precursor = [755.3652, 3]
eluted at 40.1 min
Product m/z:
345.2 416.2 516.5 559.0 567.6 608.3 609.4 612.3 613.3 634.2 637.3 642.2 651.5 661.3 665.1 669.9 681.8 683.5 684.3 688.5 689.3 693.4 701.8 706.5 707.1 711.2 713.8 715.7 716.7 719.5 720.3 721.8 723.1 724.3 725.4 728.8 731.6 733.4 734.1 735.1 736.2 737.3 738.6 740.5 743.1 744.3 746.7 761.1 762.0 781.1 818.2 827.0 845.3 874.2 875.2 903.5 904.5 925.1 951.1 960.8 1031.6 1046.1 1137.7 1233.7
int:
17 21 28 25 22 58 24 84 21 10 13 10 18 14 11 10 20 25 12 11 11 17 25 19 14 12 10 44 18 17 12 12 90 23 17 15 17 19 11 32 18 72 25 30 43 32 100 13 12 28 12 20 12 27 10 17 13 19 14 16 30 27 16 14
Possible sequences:
  [+229.1629]-TEQQESDSVQC[+57.0215]MPVAK[+42.0106]R - confident, 99%
Modified residues: a TMT 6/10/11-plex tag on the N-terminus, carbamidomethylation on C11 and acetylation on K16
Molecular formula: C89[13C]4H155N26[15N]O34S2
Matched intensity: 27%
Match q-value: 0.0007
From protein: Nucleus accumbens-associated protein 1 (NACC1, Q96RE7)
Protein positions: 168-184
Stretches of unproven order: T1-E5, S6-S8, P13-V14, K16-R17
Matched peaks: 345.2 y(2) | 416.2 y(3) | 516.5 y(8)^2 | 567.6 b(8)^2 | 608.3 b(9)-H2O^2 | 612.3 y(5) | 613.3 y(5) 13C | 743.1 y(6) | 827.0 b(12)^2 | 845.3 b(5) | 903.5 y(7) | 904.5 y(7) 13C | 925.1 b(14)^2 | 1031.6 y(8)

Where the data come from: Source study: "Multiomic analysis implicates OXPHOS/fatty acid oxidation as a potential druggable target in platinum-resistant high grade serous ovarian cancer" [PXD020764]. Sample organism: Homo sapiens. Recorded for this sample: material: cells; health: high grade serous ovarian cancer; extract: acetyl-lysine peptide enrichment (acetylome); multiplexed conditions: cell line pairs (platinum-sensitive and resistant), carboplatin 8 h, 24 h or vehicle, plus bridge channel. The peptides result from digestion with trypsin. MS2 spectra: CID, acquired on Orbitrap Fusion. Fragment tolerance: 0.5 m/z.